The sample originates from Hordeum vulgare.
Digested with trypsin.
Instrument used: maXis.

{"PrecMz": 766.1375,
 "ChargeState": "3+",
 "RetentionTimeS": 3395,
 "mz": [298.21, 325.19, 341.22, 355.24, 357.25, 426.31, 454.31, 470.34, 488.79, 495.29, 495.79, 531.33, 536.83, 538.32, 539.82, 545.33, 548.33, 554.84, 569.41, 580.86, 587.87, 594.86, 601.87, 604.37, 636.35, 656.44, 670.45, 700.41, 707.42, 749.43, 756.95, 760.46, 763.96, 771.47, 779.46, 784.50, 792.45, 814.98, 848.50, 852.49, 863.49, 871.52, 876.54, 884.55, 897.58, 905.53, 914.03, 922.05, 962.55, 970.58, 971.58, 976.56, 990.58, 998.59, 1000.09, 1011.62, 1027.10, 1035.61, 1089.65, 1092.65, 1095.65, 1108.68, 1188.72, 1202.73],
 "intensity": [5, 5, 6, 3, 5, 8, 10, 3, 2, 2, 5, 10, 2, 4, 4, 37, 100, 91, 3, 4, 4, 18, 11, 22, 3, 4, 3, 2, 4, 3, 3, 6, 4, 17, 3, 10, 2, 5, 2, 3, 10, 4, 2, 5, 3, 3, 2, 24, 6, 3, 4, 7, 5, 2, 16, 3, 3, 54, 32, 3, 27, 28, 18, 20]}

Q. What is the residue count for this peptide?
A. Its length is 23 residues.

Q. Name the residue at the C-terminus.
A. K = lysine.

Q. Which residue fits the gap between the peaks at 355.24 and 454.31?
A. They sit 99.07 apart, and that matches valine (V) (residue mass 99.07).

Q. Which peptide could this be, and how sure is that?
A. LLAGVTIAHGGVVPNINTVLLPK, probability 0.99

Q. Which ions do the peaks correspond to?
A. 298.21 b3 | 325.19 int(PNI) | 341.22 int(LAGV) | 355.24 b4 | 357.25 y3 | 426.31 a5 | 454.31 b5 | 470.34 y4 | 495.79 b11^2 | 545.33 b12^2 | 554.84 y10^2 | 569.41 y5 | 594.86 b13^2 | 604.37 y11^2 | 670.45 y6 | 700.41 b15^2 | 756.95 b16^2 | 760.46 parent-NH3^3 | 779.46 y15^2 | 784.50 y7 | 814.98 y16^2 | 871.52 y17^2 | 876.54 b9 | 897.58 y8 | 905.53 b19-NH3^2 | 914.03 b19^2 | 922.05 y18^2 | 970.58 b20^2 | 971.58 y19^2 | 990.58 b11 | 1000.09 y20^2 | 1011.62 y9 | 1035.61 y21^2 | 1089.65 b12 | 1108.68 y10 | 1188.72 b13

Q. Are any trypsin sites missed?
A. It has none.

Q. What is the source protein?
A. Histone H2A (LOC123397487, A0A8I6XR12), residues 108 to 130; the same sequence is also encoded elsewhere (other genes: 2).

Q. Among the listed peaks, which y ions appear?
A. y3, y4, y5, y6, y7, y8, y9, y10, y11, y15, y16, y17, y18, y19, y20 and y21.